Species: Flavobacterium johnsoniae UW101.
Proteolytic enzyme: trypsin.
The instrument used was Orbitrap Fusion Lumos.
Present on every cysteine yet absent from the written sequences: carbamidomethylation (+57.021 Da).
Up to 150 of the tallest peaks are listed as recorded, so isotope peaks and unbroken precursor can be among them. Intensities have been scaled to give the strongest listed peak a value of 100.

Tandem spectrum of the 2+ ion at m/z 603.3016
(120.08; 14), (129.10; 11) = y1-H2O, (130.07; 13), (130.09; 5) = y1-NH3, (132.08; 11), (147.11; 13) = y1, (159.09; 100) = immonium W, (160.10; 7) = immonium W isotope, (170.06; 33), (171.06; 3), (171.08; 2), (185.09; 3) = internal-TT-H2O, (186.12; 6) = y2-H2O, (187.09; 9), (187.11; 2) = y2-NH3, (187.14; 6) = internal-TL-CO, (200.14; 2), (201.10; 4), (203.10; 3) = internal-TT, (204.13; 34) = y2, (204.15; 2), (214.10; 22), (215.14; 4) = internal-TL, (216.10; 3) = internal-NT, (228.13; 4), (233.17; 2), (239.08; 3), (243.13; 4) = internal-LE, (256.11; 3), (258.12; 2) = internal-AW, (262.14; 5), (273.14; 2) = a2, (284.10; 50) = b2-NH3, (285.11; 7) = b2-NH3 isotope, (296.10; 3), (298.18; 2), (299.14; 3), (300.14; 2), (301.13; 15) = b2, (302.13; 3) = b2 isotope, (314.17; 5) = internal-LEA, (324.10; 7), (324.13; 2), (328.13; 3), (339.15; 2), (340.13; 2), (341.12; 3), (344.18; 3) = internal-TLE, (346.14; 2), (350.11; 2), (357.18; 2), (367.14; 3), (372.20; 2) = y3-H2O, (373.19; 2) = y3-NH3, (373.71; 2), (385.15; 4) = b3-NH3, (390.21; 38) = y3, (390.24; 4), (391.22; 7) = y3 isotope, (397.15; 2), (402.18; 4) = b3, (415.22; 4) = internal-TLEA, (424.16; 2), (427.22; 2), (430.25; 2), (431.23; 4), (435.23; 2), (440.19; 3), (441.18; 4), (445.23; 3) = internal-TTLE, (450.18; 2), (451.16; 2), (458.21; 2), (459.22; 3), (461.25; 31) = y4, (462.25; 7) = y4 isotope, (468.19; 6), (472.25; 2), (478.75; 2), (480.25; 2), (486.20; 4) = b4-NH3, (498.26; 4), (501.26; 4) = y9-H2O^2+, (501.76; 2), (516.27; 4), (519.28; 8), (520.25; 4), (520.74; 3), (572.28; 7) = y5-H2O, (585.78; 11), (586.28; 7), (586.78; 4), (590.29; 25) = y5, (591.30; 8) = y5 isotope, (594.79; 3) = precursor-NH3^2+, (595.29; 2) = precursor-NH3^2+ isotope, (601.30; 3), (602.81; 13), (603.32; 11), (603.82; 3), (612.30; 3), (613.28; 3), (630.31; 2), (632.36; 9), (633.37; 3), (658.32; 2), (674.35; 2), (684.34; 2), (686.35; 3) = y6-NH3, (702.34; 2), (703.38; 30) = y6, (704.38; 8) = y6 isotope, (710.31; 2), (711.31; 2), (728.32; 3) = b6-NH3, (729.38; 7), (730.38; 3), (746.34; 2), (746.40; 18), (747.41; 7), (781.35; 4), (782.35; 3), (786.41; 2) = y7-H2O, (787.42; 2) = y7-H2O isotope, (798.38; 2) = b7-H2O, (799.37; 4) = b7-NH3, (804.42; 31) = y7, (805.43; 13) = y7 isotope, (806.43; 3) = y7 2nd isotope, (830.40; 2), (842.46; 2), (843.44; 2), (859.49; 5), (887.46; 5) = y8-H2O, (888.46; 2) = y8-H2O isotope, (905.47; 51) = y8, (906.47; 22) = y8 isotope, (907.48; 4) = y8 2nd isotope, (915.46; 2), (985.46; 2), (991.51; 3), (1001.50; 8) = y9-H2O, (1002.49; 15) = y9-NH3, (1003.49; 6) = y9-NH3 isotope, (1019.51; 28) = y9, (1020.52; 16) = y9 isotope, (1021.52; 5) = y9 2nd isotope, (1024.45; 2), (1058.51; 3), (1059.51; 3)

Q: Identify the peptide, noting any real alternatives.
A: WNTTLEAWGK, probability 0.99